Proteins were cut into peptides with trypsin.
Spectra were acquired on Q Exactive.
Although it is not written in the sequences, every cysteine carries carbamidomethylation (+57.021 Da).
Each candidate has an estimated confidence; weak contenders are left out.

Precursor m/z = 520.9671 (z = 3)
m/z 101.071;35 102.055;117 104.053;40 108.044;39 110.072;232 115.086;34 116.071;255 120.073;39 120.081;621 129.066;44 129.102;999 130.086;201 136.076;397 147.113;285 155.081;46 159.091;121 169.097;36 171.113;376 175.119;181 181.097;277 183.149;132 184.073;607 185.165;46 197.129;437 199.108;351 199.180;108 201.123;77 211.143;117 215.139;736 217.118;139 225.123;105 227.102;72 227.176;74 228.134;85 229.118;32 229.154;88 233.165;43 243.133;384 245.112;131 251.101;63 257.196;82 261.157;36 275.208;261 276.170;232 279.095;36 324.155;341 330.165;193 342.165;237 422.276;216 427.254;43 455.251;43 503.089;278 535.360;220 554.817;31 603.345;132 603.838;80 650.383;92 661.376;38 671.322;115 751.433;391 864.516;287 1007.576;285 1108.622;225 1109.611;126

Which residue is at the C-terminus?
The residue is lysine (K).

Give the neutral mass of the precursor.
Take the m/z, subtract 1.00728, multiply what remains by 3, and you get 1559.879 Da.

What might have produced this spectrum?
ELLPTE[Methyl]ITDLFKK
Confidence: 90%

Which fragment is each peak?
129.102 = y1-18; 215.139 = a2; 120.081 = immonium F; 751.433 = y6; 243.133 = b2; 324.155 = int PTE[Methyl]-18; 864.516 = y7; 1007.576 = y8; 147.113 = y1; 275.208 = y2; 342.165 = int PTE[Methyl]; 1108.622 = y9; 535.360 = y4; 422.276 = y3; 130.086 = y1-17; 330.165 = int ITD; 603.345 = y10^2+; 102.055 = a1; 671.322 = int PTE[Methyl]ITD; 225.123 = b2-18; 650.383 = y5; 257.196 = y2-18; 455.251 = int LPTE[Methyl]; 554.817 = y9^2+

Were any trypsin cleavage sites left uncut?
After K12; 1 in total.